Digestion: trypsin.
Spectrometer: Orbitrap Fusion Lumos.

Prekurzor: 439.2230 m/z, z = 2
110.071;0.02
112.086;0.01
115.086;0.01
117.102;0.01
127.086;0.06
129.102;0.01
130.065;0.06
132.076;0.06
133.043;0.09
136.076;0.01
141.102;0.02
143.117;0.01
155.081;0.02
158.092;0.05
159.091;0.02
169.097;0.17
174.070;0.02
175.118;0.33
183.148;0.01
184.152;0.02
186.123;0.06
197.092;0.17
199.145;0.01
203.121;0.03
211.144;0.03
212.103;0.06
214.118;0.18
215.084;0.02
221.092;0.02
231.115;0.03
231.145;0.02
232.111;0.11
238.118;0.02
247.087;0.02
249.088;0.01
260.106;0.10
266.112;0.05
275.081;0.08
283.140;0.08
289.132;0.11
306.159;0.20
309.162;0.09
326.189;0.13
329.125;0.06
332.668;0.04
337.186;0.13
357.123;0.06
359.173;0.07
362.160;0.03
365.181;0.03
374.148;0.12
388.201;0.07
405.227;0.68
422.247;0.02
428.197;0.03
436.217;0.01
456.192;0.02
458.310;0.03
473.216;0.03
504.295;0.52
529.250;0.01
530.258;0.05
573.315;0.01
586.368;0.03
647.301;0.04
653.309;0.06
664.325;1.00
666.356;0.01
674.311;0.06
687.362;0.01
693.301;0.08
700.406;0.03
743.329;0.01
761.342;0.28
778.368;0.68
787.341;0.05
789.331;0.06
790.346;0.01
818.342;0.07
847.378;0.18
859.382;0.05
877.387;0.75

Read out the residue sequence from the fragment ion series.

Since the precursor at m/z 439.2230 has charge 2+, its neutral mass is 876.431 Da.

Reading from the C-terminal end, the y series starts at water plus a proton (19.018):
y1 175.118: +156.100 = R
y2 306.159: +131.041 = M
y3 405.227: +99.068 = V
y4 504.295: +99.068 = V
y5 664.325: +160.030 = C(+57.02)
y6 778.368: +114.043 = N
From the last y ion to the whole peptide (MH+): 99.07 = V

Reading from the N-terminal end, the b series starts at a proton (1.007):
b2 214.118: +213.111 = possibly G + R, or N + V
b3 374.148: +160.030 = C(+57.02)
b4 473.216: +99.068 = V
Whole peptide (MH+, less water) minus the last b ion: 386.21 = residues left unassigned

This spectrum was matched to VNC(cam)VVMR, which has a computed mass of 876.431 Da.

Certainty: almost certain, 99%
Fragment assignments: Imm-R-NH3 (112.09), Imm-C(cam) (133.04), y1-NH3 (158.09), y1 (175.12), a2 (186.12), b2-NH3 (197.09), int(VV) (199.15), int(VM-CO) (203.12), b2 (214.12), int(VM) (231.12), int(C(cam)V-CO) (232.11), int(NC(cam)-CO) (247.09), int(C(cam)V) (260.11), int(NC(cam)) (275.08), y2-NH3 (289.13), y2 (306.16), y5^2+ (332.67), b3-NH3 (357.12), int(C(cam)VV) (359.17), b3 (374.15), y3-NH3 (388.20), y3 (405.23), b4-NH3 (456.19), b4 (473.22), y4 (504.30), y5-NH3 (647.30), y5 (664.33), y6-NH3 (761.34), y6 (778.37)